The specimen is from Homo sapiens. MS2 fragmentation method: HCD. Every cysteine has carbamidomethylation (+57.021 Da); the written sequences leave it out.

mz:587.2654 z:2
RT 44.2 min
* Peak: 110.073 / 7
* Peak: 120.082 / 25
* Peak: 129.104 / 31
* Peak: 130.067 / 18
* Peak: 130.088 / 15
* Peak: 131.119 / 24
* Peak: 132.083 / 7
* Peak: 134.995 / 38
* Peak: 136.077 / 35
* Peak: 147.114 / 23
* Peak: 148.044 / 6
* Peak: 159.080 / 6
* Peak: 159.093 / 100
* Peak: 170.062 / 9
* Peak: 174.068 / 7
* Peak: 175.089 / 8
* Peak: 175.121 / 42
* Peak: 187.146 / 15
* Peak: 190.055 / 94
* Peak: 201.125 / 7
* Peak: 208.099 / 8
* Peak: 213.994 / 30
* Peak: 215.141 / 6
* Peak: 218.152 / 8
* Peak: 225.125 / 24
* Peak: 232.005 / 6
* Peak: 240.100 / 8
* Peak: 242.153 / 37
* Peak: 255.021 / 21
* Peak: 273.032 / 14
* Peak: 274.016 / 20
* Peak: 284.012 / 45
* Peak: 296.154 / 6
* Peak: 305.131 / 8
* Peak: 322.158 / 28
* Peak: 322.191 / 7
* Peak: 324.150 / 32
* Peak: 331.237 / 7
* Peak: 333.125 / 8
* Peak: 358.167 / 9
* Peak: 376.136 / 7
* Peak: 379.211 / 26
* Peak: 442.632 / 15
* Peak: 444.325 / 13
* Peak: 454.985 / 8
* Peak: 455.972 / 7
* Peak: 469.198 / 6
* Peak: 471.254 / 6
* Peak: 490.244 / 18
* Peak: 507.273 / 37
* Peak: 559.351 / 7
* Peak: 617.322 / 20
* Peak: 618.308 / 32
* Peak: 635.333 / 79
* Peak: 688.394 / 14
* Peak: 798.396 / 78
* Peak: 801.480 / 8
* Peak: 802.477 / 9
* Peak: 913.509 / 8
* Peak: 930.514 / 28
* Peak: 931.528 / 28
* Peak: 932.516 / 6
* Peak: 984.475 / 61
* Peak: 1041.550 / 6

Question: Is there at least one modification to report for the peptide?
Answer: Yes (acetylation on the N-terminus and oxidation on M1).

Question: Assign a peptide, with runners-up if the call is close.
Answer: (ac)-M(ox)WYQQGFR (99%)

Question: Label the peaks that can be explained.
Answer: 159.09: imm(W); 190.06: b1; 635.33: y5; 798.40: y6; 984.48: y7; 175.12: y1; 507.27: y4; 136.08: imm(Y); 618.31: y5-NH3; 379.21: y3; 120.08: imm(F); 490.24: y4-NH3; 322.19: y2; 376.14: b2

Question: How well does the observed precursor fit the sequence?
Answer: Theoretical m/z = 587.2609, thus error = +7.6 ppm.

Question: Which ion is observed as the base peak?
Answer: m/z 159.093 is imm(W): the immonium ion of tryptophan.

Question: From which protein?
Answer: DNA polymerase lambda (POLL, Q9UGP5), residues 351 to 358.